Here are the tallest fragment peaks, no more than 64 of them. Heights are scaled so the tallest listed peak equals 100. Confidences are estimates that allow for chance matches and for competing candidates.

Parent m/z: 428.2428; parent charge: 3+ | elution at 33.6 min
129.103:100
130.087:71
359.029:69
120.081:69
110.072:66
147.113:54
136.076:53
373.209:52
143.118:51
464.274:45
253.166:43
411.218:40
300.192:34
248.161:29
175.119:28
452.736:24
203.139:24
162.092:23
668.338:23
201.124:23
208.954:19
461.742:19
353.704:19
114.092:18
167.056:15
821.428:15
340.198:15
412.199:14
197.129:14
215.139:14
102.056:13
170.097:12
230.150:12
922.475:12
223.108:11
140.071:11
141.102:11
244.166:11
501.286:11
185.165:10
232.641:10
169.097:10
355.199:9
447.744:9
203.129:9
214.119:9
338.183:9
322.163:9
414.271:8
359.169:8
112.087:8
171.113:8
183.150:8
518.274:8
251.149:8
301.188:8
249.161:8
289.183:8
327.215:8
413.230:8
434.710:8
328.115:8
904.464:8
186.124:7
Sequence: LRH[Carbamidomethyl]LEDTLTK
How sure: 45%
Lower-ranked matches: [Carbamidomethyl]-LRHLEDTLTK [40%]
Same sequence; the site is what is uncertain.
Protein: Serpin family A member 1 (SERPINA1, A0A5F5PZ87)
Fragment annotation (first sequence):
ion	m/z
y1 +K	147.113
y2 +T	248.161
b3 +LRH[Carbamidomethyl]	464.274
b3++	232.641
b4++ +L	289.183
b5++ +E	353.704
b6 +D	821.428
b6++	411.218
b7 +T	922.475
b7++	461.742
y1-H2O	129.103
y1-NH3	130.087
y2-H2O	230.150
b2-NH3	253.166
b7-H2O	904.464
b7-H2O++	452.736
E immonium	102.056
H immonium	110.072
R-NH3 immonium	112.087

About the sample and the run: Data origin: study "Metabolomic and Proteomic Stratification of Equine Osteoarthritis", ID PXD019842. Sample from Equus caballus. Recorded for this sample: material: synovial fluid; extract: ProteoMiner depleted. The peptides come from proteins digested with trypsin. Instrument: Q Exactive.